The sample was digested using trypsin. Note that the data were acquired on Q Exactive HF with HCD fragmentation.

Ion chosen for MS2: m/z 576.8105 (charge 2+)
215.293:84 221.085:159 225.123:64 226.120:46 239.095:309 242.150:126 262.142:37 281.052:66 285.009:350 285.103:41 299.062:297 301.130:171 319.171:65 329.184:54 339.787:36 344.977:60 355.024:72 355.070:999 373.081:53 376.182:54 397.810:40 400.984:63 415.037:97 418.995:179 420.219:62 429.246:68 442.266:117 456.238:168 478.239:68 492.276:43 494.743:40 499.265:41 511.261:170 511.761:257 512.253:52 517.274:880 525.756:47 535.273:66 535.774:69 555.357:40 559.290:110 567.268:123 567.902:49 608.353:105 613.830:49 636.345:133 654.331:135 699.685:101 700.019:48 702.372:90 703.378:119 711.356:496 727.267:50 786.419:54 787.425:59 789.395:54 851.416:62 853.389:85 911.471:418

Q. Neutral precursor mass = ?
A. Using (m/z − 1.00728) × 2, the mass is 1151.606 Da.

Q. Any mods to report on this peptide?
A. Yes, the peptide carries lactylation on K3.

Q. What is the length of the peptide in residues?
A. It has 10 residues.

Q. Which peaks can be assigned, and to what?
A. 225.12 = b2-NH3 | 242.15 = b2 | 319.17 = y3 | 420.22 = y4 | 442.27 = b3 | 456.24 = y8++ | 499.27 = y5-H2O | 511.26 = y9-H2O++ | 517.27 = y5 | 608.35 = a5 | 636.35 = b5 | 654.33 = y6 | 711.36 = y7 | 911.47 = y8

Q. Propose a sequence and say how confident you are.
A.
  LQK[Lactyl]GHPTGSR (0.90)

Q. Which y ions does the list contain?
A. y3, y4, y5, y6, y7 and y8.